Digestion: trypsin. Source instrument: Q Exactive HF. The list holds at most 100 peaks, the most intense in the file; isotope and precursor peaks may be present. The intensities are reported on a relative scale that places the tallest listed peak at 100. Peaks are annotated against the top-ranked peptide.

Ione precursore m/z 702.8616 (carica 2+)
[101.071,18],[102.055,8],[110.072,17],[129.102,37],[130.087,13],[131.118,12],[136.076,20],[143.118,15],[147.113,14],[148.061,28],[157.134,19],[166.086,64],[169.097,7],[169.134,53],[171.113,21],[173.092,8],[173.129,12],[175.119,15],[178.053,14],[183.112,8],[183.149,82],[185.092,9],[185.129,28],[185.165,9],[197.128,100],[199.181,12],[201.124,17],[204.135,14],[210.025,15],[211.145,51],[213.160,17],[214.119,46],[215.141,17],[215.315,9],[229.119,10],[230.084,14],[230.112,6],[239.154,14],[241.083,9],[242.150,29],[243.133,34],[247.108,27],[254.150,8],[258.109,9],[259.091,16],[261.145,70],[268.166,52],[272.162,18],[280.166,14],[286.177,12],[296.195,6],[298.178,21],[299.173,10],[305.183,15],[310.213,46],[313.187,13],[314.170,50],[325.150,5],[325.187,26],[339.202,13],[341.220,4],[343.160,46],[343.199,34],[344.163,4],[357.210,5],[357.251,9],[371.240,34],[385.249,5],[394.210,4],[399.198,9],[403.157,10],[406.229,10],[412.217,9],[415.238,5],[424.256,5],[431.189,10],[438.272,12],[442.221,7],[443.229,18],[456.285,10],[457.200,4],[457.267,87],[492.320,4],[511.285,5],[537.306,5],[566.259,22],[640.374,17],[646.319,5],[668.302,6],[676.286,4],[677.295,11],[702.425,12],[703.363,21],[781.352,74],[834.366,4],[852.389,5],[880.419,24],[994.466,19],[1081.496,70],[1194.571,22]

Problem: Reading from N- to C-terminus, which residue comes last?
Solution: Lysine, symbol K.

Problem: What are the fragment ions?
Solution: 147.11 (y1 +K); 204.14 (y2 +G); 305.18 (y3 +T); 406.23 (y4 +T); 566.26 (y5 +C[+57.0215]); 781.35 (y7 +SQ); 880.42 (y8 +V); 994.47 (y9 +N); 1081.50 (y10 +S); 1194.57 (y11 +L); 646.32 (y12^2 +P); 211.15 (b2 +IP); 129.10 (y1-H2O); 130.09 (y1-NH3); 677.30 (y6-NH3); 183.15 (a2); 280.17 (PLS-H2O internal); 298.18 (PLS internal); 412.22 (PLSN internal); 511.29 (PLSNV internal); 101.07 (imm. Q)

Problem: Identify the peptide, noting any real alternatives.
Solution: IPLSNVSQC[+57.0215]TTGK
Match confidence: confident, 99%

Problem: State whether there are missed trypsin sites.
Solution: It has none.

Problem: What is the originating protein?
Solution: FACT complex subunit SSRP1 (Ssrp1, Q08943), residues 131 to 143.

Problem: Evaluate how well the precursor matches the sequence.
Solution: Compared with the calculated m/z (702.8612), the error amounts to +0.6 ppm.